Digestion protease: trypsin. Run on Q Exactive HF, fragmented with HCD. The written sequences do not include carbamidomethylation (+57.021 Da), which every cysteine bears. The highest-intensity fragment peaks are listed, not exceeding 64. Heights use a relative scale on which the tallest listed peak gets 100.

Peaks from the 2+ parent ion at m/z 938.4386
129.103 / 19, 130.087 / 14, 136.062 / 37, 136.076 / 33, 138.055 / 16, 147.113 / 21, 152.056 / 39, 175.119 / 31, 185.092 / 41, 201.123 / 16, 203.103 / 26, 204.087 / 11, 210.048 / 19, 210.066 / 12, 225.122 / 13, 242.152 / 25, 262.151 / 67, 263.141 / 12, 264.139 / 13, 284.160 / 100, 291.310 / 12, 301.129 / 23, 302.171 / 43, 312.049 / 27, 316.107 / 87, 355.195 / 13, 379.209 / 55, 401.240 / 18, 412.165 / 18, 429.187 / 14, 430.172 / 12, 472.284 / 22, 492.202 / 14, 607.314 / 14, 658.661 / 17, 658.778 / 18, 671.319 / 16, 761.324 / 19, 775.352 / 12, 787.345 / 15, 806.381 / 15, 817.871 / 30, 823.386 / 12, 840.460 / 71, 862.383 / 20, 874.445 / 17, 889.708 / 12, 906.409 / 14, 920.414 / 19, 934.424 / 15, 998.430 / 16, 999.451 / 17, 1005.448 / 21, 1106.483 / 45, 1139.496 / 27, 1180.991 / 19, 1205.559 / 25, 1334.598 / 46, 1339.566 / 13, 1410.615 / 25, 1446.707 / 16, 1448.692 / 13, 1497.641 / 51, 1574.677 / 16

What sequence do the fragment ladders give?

The precursor is at m/z 938.4386, its charge is 2+, and its neutral mass is 1874.863 Da.

Stepping through the y ions from the C-terminus, beginning from water plus a proton (19.018):
y1 175.119: +156.101 = R
y2 262.151: +87.032 = S
y4 492.202: +230.051 = a mass that would fit D + D
y(n) 934.424: +442.222 = unidentified residues
y(n) 1005.448: +71.024 = A
y(n) 1106.483: +101.035 = T
y(n) 1205.559: +99.076 = V
y(n) 1334.598: +129.039 = E
From the last y ion up to MH+: 541.27 = unidentified residues

With a proton (1.007) as the starting point, the b ladder from the N-terminus reads:
b2 242.152: +241.145 = a gap that fits L/I + Q (order open)
b3 379.209: +137.057 = H
b5 671.319: +292.110 = a gap that fits E + Y (order open)

From b 379.209, y 1334.598 and the neutral mass: 163.07 = Y

The steps fix <gap 241.145>HYEVTA<gap 442.222><gap 230.051>SR, where a mass stands for residues that they leave open.

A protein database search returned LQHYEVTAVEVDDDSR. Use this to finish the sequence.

241.145 = LQ (calculated 241.143)
442.222 = VEVD (calculated 442.206)
230.051 = DD (calculated 230.054)
Calculated mass 1874.865 Da; observed 1874.863 Da.

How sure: 0.99
Assignments: 175.119 [y1+], 262.151 [y2+], 492.202 [y4+], 934.424 [y8+], 1005.448 [y9+], 1106.483 [y10+], 1205.559 [y11+], 1334.598 [y12+], 1497.641 [y13+], 817.871 [y14++], 242.152 [b2+], 379.209 [b3+], 671.319 [b5+], 225.122 [b2-NH3+], 412.165 [int(HYE-H2O)], 429.187 [int(QHY)], 430.172 [int(HYE)], 136.076 [immonium Y]